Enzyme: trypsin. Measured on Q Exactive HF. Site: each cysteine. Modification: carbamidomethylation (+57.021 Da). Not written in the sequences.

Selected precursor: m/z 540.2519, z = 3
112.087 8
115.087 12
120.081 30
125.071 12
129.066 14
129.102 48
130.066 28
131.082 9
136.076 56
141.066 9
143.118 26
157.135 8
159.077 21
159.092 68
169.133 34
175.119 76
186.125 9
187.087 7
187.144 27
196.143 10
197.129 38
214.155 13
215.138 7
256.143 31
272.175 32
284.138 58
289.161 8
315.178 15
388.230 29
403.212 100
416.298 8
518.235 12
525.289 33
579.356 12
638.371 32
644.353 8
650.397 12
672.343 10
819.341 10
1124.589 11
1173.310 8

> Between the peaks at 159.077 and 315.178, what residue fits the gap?
The two peaks differ by 156.101; this matches arginine (R), residue mass 156.101.

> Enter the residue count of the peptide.
14 amino acid residues.

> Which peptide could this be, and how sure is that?
#1 SARPPYGADWDPMR	0.99

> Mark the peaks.
112.09 = imm(R-17), 131.08 = a2, 136.08 = imm(Y), 141.07 = b2-18, 159.08 = b2, 159.09 = imm(W), 175.12 = y1, 315.18 = b3, 403.21 = y3, 518.24 = y4, 644.35 = a6, 672.34 = b6, 819.34 = y6

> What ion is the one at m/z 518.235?
Peak at m/z 518.235, assigned y4: the last 4 residues (DPMR), charge 1+.

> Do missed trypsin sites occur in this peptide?
Count: 0.

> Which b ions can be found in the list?
b2, b3 and b6.

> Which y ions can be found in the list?
y1, y3, y4 and y6.